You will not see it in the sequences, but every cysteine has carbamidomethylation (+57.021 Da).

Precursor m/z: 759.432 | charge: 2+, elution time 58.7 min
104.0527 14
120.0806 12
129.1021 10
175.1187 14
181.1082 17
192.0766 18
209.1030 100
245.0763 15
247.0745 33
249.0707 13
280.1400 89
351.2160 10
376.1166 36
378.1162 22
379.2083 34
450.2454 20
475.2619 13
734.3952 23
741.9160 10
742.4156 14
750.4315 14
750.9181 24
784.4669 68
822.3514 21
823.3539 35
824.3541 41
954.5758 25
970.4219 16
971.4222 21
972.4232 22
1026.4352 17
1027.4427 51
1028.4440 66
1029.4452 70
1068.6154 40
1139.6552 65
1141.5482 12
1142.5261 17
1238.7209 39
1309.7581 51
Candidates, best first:
- AHAVANGLPVISVNR, 99%
Mods: none
Elemental formula: C66H112N22O19
Calculated monoisotopic mass: 1516.8474 Da
Bond coverage: 8 of 14
Fragment matches: 175.12 is y1 +R | 475.26 is y4 +SVN | 784.47 is y7 +PVI | 954.58 is y9 +GL | 1068.62 is y10 +N | 1139.66 is y11 +A | 1238.72 is y12 +V | 1309.76 is y13 +A | 209.10 is b2 +AH | 280.14 is b3 +A | 379.21 is b4 +V | 450.25 is b5 +A | 734.40 is b8 +NGL | 181.11 is a2 | 351.22 is a4 | 750.43 is precursor-H2O^2+ | 750.92 is precursor-NH3^2+

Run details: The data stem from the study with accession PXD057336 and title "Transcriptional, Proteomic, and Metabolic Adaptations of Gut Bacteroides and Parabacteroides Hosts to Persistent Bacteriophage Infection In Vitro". The enzyme used for digestion was trypsin. Instrument: Orbitrap Exploris 480; fragmentation: HCD.